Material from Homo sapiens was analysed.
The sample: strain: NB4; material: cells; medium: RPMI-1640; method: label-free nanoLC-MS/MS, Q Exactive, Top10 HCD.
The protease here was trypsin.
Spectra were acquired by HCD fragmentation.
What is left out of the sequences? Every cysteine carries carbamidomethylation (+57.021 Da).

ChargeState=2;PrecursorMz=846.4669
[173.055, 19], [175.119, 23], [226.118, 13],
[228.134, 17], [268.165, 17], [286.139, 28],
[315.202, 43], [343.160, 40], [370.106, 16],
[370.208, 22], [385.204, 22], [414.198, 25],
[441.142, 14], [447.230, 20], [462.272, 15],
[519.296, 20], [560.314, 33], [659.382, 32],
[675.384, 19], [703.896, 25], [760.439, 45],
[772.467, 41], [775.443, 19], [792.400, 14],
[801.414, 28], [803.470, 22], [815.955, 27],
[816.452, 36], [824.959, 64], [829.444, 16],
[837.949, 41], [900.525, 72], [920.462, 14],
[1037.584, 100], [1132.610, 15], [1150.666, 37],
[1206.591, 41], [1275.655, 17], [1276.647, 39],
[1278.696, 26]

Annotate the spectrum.
y1 175.119 | y4 447.230 | y5 560.314 | y6 659.382 | y7 772.467 | y8 900.525 | y9 1037.584 | y9^2 519.296 | y10 1150.666 | y12^2 675.384 | y13^2 703.896 | y14^2 760.439 | b1 173.055 | b2 286.139 | b3 343.160 | b4 414.198 | b7 792.400 | b8 920.462 | b10 1132.610 | parent-NH3^2 837.949 | int LN 228.134 | int LGAQ 370.208

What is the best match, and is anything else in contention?
[Carbamyl]-ELGAQLHQLVLNSAR 90%

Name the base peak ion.
m/z 1037.584 is y9: the last 9 residues (HQLVLNSAR), charge 1+.

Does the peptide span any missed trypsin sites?
There are none.

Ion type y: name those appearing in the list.
y1, y4, y5, y6, y7, y8, y9, y10, y12, y13 and y14.

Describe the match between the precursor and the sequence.
The calculated m/z comes out at 846.4630, for an error of +4.6 ppm.